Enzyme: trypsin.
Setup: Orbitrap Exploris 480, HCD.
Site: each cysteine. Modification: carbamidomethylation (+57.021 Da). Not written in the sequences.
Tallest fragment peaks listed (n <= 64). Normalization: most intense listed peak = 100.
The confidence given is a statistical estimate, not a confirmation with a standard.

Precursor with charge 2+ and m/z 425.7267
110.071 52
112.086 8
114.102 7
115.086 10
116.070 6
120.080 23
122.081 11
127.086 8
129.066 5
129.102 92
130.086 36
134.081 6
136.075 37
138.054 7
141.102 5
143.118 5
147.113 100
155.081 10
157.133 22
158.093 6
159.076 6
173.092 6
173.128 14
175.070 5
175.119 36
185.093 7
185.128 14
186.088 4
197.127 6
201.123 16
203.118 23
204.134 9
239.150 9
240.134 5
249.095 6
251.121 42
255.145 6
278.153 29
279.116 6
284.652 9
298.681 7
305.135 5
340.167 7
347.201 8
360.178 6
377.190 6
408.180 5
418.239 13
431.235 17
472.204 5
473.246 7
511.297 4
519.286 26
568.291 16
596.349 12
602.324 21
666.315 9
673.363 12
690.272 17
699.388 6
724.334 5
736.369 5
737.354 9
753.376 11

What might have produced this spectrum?
LAM(ox)TAATR - 0.99

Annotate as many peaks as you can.
175.119 = y1, 347.201 = y3, 418.239 = y4, 519.286 = y5, 666.315 = y6, 737.354 = y7, 185.128 = b2, 158.093 = y1-NH3, 602.324 = y6-CH4SO, 673.363 = y7-CH4SO, 360.178 = y7-H2O 2+, 157.133 = a2, 112.086 = R-NH3 immonium